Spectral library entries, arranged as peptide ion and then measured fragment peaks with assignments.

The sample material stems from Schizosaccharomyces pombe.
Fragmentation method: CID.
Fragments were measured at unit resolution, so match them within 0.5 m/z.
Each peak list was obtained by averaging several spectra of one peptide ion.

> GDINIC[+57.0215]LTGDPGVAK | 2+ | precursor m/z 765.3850
(325.00 3)
(371.10 2)
(383.10 6) [b4-NH3]
(400.30 4) [b4]
(453.30 7) [y5-H2O]
(467.70 6)
(471.40 77) [y5]
(472.50 5) [y5+i]
(485.30 5) [a5]
(495.20 5) [b5-H2O]
(496.30 15) [b5-NH3]
(501.30 3)
(513.30 22) [b5]
(554.60 2)
(565.60 2)
(583.60 3)
(586.40 12) [y6]
(595.50 3)
(600.40 7)
(638.60 6)
(643.30 56) [y7]
(646.80 3)
(654.70 2)
(656.30 6) [b6-NH3]
(657.70 8)
(664.50 3)
(665.10 24)
(673.40 7) [b6]
(677.50 2)
(679.60 7)
(686.80 4)
(691.50 2)
(696.80 3)
(700.70 3)
(702.70 3)
(705.60 4)
(707.20 4)
(708.40 3)
(712.50 14)
(715.90 7)
(723.60 6)
(724.90 9)
(725.30 11)
(729.70 27)
(730.40 17)
(732.40 11)
(733.30 27)
(734.30 8)
(738.40 11)
(739.20 4)
(740.10 5)
(742.70 9)
(744.30 49) [y8]
(745.50 4)
(746.90 23)
(747.30 29)
(748.20 4)
(750.60 6)
(751.40 6)
(752.80 6)
(753.70 7)
(757.00 18)
(769.40 4) [b7-NH3]
(774.40 3)
(786.30 12) [b7]
(796.50 2)
(813.30 5)
(818.40 2)
(843.60 5)
(848.40 2)
(852.50 4)
(857.60 23) [y9]
(869.40 11) [b8-H2O]
(870.30 14) [b8-NH3]
(887.50 26) [b8]
(888.30 6)
(894.80 4)
(926.40 4) [b9-H2O]
(927.50 7) [b9-NH3]
(944.40 11) [b9]
(949.60 4)
(999.50 8) [y10-H2O]
(1000.50 4)
(1017.40 100) [y10]
(1018.50 13) [y10+i]
(1020.20 4)
(1029.30 3)
(1041.40 13) [b10-H2O]
(1042.60 10) [b10-H2O+i]
(1043.70 5)
(1059.40 44) [b10]
(1060.60 11) [b10+i]
(1130.60 14) [y11]
(1142.60 3)
(1284.60 3)
(1294.30 2)
(1312.60 27) [b13]
(1313.60 4) [b13+i]
(1383.20 6)
(1384.60 3)
Est. probability: 99%

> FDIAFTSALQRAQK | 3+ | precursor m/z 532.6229
(217.10 4)
(235.20 2) [a2]
(263.20 6) [b2]
(376.30 3) [b3]
(401.40 1)
(419.30 1)
(445.30 1)
(447.40 2) [b4]
(451.50 2)
(475.90 1)
(502.00 10) [y9^2]
(502.90 1)
(566.70 1)
(575.50 42) [y10^2]
(576.30 5)
(594.20 1)
(602.10 1)
(611.10 60) [y11^2]
(611.90 7)
(612.80 1)
(659.00 1)
(667.60 100) [y12^2]
(668.40 14)
(725.20 21) [y13^2]
(726.00 3)
Est. probability: 99%

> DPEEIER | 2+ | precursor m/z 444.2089
(167.00 4)
(175.10 27) [y1]
(177.10 2)
(185.10 20) [a2]
(195.10 20) [b2-H2O]
(196.10 4)
(199.20 2)
(213.10 31) [b2]
(214.20 2)
(226.10 2)
(227.20 4)
(241.00 6)
(243.10 5)
(244.20 3)
(259.10 4)
(260.30 2)
(264.10 4)
(265.00 5)
(283.10 2)
(286.20 8) [y2-H2O]
(287.30 2)
(304.20 55) [y2]
(305.20 4)
(306.20 4)
(307.20 5)
(314.10 2) [a3]
(315.20 2)
(324.10 13) [b3-H2O]
(325.20 4)
(326.20 5)
(329.30 5)
(338.20 5)
(342.10 39) [b3]
(343.10 6)
(354.10 7)
(355.20 3)
(356.30 3)
(361.90 2)
(370.40 2)
(372.30 3)
(373.00 2)
(377.90 10) [y6-H2O^2]
(386.80 83) [y6^2]
(388.30 8)
(391.70 6)
(392.30 5)
(394.10 4)
(396.40 11)
(397.30 4)
(398.20 2)
(399.50 4)
(400.20 3) [y3-NH3]
(403.50 2)
(405.70 6)
(406.20 5)
(408.70 4)
(409.40 5)
(413.30 2)
(414.00 4)
(414.40 3)
(417.30 100) [y3]
(418.30 17) [y3+i]
(421.40 5)
(426.40 67)
(427.30 7)
(435.40 92) [precursor-H2O^2]
(435.90 16)
(453.20 7) [b4-H2O]
(469.20 2)
(471.20 36) [b4]
(472.20 5) [b4+i]
(479.30 3)
(483.20 4)
(489.00 2)
(507.10 5)
(508.20 2)
(528.40 22)
(529.40 5)
(538.20 2)
(546.30 96) [y4]
(547.30 16) [y4+i]
(556.30 4)
(571.90 2)
(584.20 20) [b5]
(585.30 4) [b5+i]
(587.40 8)
(598.40 4)
(625.40 10)
(636.00 2)
(639.30 9)
(640.30 3)
(644.30 7)
(646.30 3)
(657.30 44)
(658.30 12)
(675.30 81) [y5]
(676.30 20) [y5+i]
(713.30 14) [b6]
(714.30 5) [b6+i]
(772.40 2) [y6]
Est. probability: 99%